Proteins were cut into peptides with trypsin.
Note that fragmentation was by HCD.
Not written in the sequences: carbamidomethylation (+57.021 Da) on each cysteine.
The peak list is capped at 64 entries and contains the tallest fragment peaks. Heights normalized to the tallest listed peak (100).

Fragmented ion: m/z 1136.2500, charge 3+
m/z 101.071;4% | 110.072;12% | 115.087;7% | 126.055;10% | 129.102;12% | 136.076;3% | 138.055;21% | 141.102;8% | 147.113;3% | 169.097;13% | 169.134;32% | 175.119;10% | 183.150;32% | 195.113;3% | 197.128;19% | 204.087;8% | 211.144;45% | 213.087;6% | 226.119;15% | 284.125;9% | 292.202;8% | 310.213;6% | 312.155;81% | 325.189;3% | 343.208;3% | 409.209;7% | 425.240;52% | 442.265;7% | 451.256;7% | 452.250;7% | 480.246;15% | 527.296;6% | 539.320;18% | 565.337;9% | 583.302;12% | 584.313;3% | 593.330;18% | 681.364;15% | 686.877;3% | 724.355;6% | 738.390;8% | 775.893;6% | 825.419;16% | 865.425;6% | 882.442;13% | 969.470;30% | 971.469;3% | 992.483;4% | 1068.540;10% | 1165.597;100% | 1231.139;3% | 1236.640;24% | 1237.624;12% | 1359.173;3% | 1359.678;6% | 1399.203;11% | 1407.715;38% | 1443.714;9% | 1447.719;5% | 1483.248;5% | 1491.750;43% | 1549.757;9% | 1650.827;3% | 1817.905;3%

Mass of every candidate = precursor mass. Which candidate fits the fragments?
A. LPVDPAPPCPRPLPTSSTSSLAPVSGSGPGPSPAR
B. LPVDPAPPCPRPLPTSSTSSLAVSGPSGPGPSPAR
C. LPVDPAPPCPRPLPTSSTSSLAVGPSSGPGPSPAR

A, LPVDPAPPCPRPLPTSSTSSLAPVSGSGPGPSPAR.

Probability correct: 0.99
Assignments:
mz,ion
1165.60,y13
312.16,PVD internal
425.24,b4
211.14,b2
1491.75,y31++
1407.72,y29++
183.15,a2
169.13,PV-CO internal
969.47,y11
1236.64,y14
197.13,PV internal
593.33,b6
825.42,y9
681.36,y7
480.25,PVDPA internal
882.44,y10
169.10,PA internal
583.30,y13++
1399.20,y29-NH3++
1068.54,y12
175.12,y1
565.34,a6
284.13,DPA internal
738.39,y8
292.20,b3-H2O
141.10,PA-CO internal
409.21,PVDP internal
865.43,y10-NH3
1359.68,y28++ 13C
527.30,y5
213.09,DP internal
310.21,b3
1483.25,y31-NH3++
343.21,y3
584.31,y6
1359.17,y28++
195.11,PP internal